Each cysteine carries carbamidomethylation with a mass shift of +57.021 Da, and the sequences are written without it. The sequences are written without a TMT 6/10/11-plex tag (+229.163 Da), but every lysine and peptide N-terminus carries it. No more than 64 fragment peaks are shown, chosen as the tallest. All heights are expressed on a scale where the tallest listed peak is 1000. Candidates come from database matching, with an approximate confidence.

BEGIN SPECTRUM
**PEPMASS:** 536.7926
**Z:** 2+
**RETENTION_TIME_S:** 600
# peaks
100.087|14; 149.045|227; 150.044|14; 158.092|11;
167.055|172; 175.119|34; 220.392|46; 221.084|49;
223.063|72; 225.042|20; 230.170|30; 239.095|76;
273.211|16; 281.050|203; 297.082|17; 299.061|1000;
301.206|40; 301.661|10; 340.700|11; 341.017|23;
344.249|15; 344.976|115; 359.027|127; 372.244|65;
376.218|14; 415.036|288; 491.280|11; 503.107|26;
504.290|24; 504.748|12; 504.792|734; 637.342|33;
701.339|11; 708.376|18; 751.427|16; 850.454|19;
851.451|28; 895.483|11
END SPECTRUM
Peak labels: 175.119 = y_1 +R, 701.339 = y_6, 301.206 = b_1 +A, 372.244 = b_2 +A, 751.427 = b_6, 158.092 = y_1-NH3, 637.342 = y_6-CH4SO, 708.376 = y_7-CH4SO, 273.211 = a_1, 344.249 = a_2, 504.792 = precursor-CH4SO++, 230.170 = tag ion
Peptide matches:
1. AAPPNAM[+15.9949]R - 0.90
PTMs: oxidation on M7; Calculated monoisotopic mass: 1071.5698 Da; Share of listed intensity explained: 28%; Residues whose order the peaks leave open: P3-A6

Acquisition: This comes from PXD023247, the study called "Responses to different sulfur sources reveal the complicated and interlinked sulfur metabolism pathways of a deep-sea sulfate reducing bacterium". Species sampled: Oceanidesulfovibrio marinus. The sample: run type: fraction series; strain: CS1; material: cells. The protease used was trypsin. For these measurements the instrument was Q Exactive Plus and fragmentation was done by HCD.